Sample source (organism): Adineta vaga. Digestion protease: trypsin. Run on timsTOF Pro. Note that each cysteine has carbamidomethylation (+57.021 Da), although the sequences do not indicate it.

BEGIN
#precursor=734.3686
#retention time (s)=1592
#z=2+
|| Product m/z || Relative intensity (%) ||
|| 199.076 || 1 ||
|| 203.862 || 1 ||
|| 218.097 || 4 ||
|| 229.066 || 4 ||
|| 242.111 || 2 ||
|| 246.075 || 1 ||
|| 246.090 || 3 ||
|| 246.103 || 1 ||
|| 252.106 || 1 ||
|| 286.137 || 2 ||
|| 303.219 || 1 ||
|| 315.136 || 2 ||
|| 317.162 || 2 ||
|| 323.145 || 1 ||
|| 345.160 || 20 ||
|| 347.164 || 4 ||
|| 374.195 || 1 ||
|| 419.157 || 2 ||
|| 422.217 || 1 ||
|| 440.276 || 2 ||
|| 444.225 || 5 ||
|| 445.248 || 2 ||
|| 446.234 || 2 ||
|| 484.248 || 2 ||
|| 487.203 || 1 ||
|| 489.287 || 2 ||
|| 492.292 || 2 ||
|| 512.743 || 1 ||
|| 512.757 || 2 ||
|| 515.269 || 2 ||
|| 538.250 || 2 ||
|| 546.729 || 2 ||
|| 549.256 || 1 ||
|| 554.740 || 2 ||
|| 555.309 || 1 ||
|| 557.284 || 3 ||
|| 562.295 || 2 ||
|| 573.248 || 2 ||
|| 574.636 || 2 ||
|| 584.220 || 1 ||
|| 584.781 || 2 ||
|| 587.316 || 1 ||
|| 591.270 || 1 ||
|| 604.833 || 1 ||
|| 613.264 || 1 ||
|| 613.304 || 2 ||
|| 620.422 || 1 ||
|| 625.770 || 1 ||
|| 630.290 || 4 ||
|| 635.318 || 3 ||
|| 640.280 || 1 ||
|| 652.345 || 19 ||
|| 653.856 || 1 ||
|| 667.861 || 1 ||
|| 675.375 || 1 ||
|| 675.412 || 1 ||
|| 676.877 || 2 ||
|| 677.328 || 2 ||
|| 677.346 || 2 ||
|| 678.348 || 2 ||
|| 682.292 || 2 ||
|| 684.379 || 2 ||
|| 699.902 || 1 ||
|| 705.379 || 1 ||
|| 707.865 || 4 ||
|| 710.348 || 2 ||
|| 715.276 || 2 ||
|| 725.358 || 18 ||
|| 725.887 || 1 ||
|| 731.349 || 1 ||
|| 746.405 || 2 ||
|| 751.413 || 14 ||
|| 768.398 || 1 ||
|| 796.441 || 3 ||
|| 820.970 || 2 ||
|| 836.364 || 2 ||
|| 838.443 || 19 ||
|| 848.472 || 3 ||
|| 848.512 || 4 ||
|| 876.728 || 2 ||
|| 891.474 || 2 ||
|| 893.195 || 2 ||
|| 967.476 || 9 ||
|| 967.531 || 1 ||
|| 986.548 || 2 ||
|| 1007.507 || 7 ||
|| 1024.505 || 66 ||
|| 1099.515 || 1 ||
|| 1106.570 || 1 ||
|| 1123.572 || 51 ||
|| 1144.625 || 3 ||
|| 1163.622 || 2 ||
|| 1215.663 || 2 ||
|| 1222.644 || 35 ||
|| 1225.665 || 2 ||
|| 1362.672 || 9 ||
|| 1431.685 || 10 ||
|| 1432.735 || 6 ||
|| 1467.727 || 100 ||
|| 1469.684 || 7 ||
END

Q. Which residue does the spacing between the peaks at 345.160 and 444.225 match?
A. A difference of 99.065 is observed; it matches valine (V), residue mass 99.068.

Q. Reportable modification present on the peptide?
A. No modification to report.

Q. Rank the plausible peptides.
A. NMVVGESVYGEKR
How sure: high, 99%

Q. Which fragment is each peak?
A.
  303.219 y(2)
  489.287 y(4)
  652.345 y(5)
  751.413 y(6)
  838.443 y(7)
  967.476 y(8)
  484.248 y(8)++
  1024.505 y(9)
  512.757 y(9)++
  1123.572 y(10)
  562.295 y(10)++
  1222.644 y(11)
  677.346 y(12)++
  246.090 b(2)
  345.160 b(3)
  444.225 b(4)
  630.290 b(6)
  635.318 y(5)-NH3
  229.066 b(2)-NH3
  613.264 b(6)-NH3
  218.097 a(2)
  317.162 a(3)
  725.358 parent-H2O++
  1467.727 parent

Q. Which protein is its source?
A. rRNA 2'-O-methyltransferase fibrillarin (EDS130_LOCUS25507, A0A814QCR4, Adineta ricciae), residues 98 to 110 (shared; other genes: 9).

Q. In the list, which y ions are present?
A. y2, y4, y5, y6, y7, y8, y9, y10, y11 and y12.

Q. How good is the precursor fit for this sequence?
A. The expected m/z is 734.3667, making the error +2.6 ppm.

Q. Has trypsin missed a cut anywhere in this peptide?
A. The number of missed sites is 1: after K12.